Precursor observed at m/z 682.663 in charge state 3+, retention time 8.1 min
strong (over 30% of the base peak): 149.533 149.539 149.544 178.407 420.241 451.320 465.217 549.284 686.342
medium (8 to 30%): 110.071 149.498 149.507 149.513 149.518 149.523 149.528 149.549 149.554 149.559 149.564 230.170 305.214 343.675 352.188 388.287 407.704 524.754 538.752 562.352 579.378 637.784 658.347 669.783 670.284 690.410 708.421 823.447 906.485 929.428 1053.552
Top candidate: [TMTpro]-DEHQDFM[Oxidation]DEQK[TMTpro] (confidence 0.99)
Modified residues: a TMTpro tag on the N-terminus, oxidation on M7 and a TMTpro tag on K11
Formula: C74[13C]14H134N18[15N]4O31S
Theoretical neutral mass: 2044.9657 Da
Explained intensity: 54%
Bonds covered: 10 of 10
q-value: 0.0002
Measured neutral mass: 2044.967 Da
Order taken from the database: none
Peak identities: immonium H 110.071; intact tag 305.214; b(3)^2+ 343.675; b(4)^2+ 407.704; b(1) 420.241; y(1) 451.320; b(5)^2+ 465.217; b(6)^2+ 538.752; b(2) 549.284; y(2)-NH3 562.352; y(2) 579.378; a(3) 658.347; b(8)^2+ 669.783; b(8)^2+ isotope 670.284; b(3) 686.342; y(3)-H2O 690.410; y(3) 708.421; y(4) 823.447; y(5)-CH4SO 906.485; b(5) 929.428; y(6)-CH4SO 1053.552

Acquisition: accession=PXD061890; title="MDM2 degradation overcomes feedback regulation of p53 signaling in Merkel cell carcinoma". Organism(s): Homo sapiens. Enzymatic digestion was performed using trypsin. Instrument: Orbitrap Fusion Lumos (fragmentation by HCD).